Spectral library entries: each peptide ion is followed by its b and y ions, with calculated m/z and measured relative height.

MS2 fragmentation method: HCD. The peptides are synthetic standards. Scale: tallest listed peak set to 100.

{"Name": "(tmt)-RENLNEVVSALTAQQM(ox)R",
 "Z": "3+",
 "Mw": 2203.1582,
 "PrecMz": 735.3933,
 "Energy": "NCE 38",
 "MZ": [1341.732, 1270.695, 1183.663, 1084.595, 1021.510, 985.526, 863.440, 856.484, 778.436, 750.356, 742.441, 727.912, 671.370, 649.309, 635.851, 629.357, 592.335, 542.801, 515.314, 493.267, 450.213, 428.746, 386.271, 371.724, 322.154, 315.182, 258.161, 193.639, 175.119],
 "intensity": [2.0, 2.0, 2.0, 9.0, 2.0, 34.0, 2.0, 13.0, 1.0, 4.0, 4.0, 2.0, 7.0, 3.0, 13.0, 4.0, 14.0, 35.0, 2.0, 100.0, 1.0, 37.0, 3.0, 4.0, 1.0, 8.0, 6.0, 2.0, 15.0],
 "assignment": ["b10+", "b9+", "b8+", "b7+", "y9+", "b6+", "y7+", "b5+", "b12++", "y6+", "b4+", "b11++", "b10++", "y5+", "b9++", "b3+", "b8++", "b7++", "b2+", "b6++", "y3+", "b5++", "b1+", "b4++", "y2+", "b3++", "b2++", "b1++", "y1+"]}

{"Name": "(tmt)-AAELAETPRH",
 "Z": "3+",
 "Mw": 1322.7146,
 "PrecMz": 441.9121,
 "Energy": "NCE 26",
 "MZ": [915.498, 823.442, 814.451, 710.358, 685.408, 639.321, 614.371, 584.830, 510.278, 501.287, 412.225, 409.231, 372.244, 355.683, 320.164, 312.178, 301.207, 255.643, 205.119, 156.077],
 "intensity": [1.0, 2.0, 15.0, 28.0, 35.0, 57.0, 86.0, 10.0, 46.0, 100.0, 4.0, 63.0, 11.0, 14.0, 7.0, 2.0, 2.0, 15.0, 8.0, 9.0],
 "assignment": ["b7+", "y7+", "b6+", "y6+", "b5+", "y5+", "b4+", "b9++", "y4+", "b3+", "y7++", "y3+", "b2+", "y6++", "y5++", "y2+", "b1+", "y4++", "y3++", "y1+"]}

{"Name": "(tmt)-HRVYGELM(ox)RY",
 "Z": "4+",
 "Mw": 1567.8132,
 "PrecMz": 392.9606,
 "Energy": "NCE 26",
 "MZ": [598.302, 542.809, 486.267, 485.218, 463.254, 421.745, 367.229, 338.182, 324.514, 311.703, 299.655, 281.499, 262.169, 243.112, 182.081, 175.115],
 "intensity": [8.0, 11.0, 100.0, 58.0, 3.0, 70.0, 1.0, 19.0, 3.0, 11.0, 3.0, 6.0, 12.0, 1.0, 4.0, 2.0],
 "assignment": ["y4+", "b7++", "b6++", "y3+", "b9+++", "b5++", "b1+", "y2+", "b6+++", "b3++", "y4++", "b5+++", "b2++", "y3++", "y1+", "b2+++"]}

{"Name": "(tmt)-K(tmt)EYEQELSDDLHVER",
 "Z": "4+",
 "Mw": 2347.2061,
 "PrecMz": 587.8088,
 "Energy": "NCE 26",
 "MZ": [1083.543, 970.459, 904.970, 883.427, 848.428, 790.914, 768.400, 733.401, 725.372, 689.885, 682.358, 653.373, 649.335, 633.343, 568.821, 542.275, 540.289, 504.792, 485.733, 442.217, 440.271, 403.230, 384.704, 358.739, 327.190, 304.162, 270.648, 175.119],
 "intensity": [4.0, 18.0, 23.0, 8.0, 100.0, 25.0, 5.0, 5.0, 11.0, 23.0, 6.0, 5.0, 18.0, 64.0, 18.0, 9.0, 27.0, 11.0, 6.0, 4.0, 6.0, 23.0, 14.0, 5.0, 50.0, 7.0, 28.0, 11.0],
 "assignment": ["y9+", "y8+", "b11++", "y7+", "b10++", "b9++", "y6+", "b8++", "b14+++", "b7++", "b13+++", "y5+", "b12+++", "b6++", "b5++", "y9++", "y4+", "b4++", "y8++", "y7++", "b3++", "y3+", "y6++", "b2++", "y5++", "y2+", "y4++", "y1+"]}

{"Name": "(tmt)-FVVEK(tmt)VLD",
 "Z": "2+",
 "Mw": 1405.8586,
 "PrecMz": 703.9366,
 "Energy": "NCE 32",
 "MZ": [1030.635, 931.566, 832.498, 703.455, 637.418, 580.876, 575.375, 531.342, 476.307, 377.239],
 "intensity": [17.0, 17.0, 12.0, 100.0, 51.0, 42.0, 9.0, 19.0, 13.0, 14.0],
 "assignment": ["y7+", "y6+", "y5+", "y4+", "b7++", "b6++", "b3+", "b5++", "b2+", "b1+"]}

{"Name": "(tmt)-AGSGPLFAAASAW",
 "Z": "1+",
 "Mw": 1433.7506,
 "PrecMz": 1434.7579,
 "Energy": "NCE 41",
 "MZ": [1072.599, 1001.562, 930.525, 859.488, 712.419, 599.335, 502.282, 445.261, 358.229, 301.207, 276.134, 205.097],
 "intensity": [2.0, 6.0, 18.0, 34.0, 58.0, 26.0, 100.0, 65.0, 39.0, 45.0, 2.0, 4.0],
 "assignment": ["b10+", "b9+", "b8+", "b7+", "b6+", "b5+", "b4+", "b3+", "b2+", "b1+", "y2+", "y1+"]}

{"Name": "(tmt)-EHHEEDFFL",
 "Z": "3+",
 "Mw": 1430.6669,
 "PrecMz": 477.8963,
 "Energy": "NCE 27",
 "MZ": [1153.511, 762.373, 650.793, 633.331, 577.259, 503.725, 496.272, 446.212, 381.690, 359.213, 317.169, 279.170, 132.102],
 "intensity": [1.0, 1.0, 13.0, 3.0, 79.0, 100.0, 4.0, 7.0, 10.0, 1.0, 3.0, 5.0, 25.0],
 "assignment": ["b7+", "b4+", "b8++", "b3+", "b7++", "b6++", "b2+", "b5++", "b4++", "b1+", "b3++", "y2+", "y1+"]}